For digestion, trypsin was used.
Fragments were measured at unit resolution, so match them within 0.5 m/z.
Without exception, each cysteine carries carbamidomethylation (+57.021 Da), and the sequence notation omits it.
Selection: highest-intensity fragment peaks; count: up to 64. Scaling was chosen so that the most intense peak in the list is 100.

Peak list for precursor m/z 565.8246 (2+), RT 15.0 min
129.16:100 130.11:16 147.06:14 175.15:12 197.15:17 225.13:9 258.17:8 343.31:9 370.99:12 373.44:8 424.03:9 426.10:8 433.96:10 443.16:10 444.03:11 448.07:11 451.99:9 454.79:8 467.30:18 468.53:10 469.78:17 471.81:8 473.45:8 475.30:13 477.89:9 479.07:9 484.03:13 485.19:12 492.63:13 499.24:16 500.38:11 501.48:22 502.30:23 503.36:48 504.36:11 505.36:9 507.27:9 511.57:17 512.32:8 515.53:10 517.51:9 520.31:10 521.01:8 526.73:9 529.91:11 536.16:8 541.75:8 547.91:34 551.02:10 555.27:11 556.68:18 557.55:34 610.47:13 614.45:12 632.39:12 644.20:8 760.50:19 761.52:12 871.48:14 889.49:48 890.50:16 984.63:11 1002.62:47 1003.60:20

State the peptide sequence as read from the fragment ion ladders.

Precursor: m/z 565.8246; charge: 2+; neutral mass: 1129.635 Da.

The y series goes from the C-terminus, and its starting value is water plus a proton (19.018):
y1 147.06: +128.04 = K/Q
y(n) 503.36: +356.30 = an open gap
y(n) 632.39: +129.03 = E
y(n) 760.50: +128.11 = K/Q
y(n) 889.49: +128.99 = E
y(n) 1002.62: +113.13 = L/I
From: last y ion; to: whole peptide (MH+); difference: 128.02 = K/Q

b ladder, starting at 1.007 for a proton, read from the N-terminus:
b(n) 499.24: +498.23 = an open gap
b(n) 984.63: +485.39 = an open gap
The last b ion falls 128.00 short of MH+ minus water, which corresponds to K/Q

These singly charged ions give only part of the sequence: (K/Q)LE(K/Q)E[356.30 Da](K/Q). L is written for L/I.

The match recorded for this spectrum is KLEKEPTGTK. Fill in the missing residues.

The gap of 356.30 is PTGT, calculated 356.170.
The whole peptide comes to 1129.634 Da, against 1129.635 measured.

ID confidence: high, 99%
Peak labels: 147.06 is y_1, 503.36 is y_5, 632.39 is y_6, 760.50 is y_7, 889.49 is y_8, 1002.62 is y_9, 499.24 is b_4, 984.63 is b_9, 129.16 is y_1-H2O, 871.48 is y_8-H2O, 225.13 is b_2-NH3, 610.47 is b_5-H2O, 343.31 is a_3, 504.36 is y_5+i, 890.50 is y_8+i, 1003.60 is y_9+i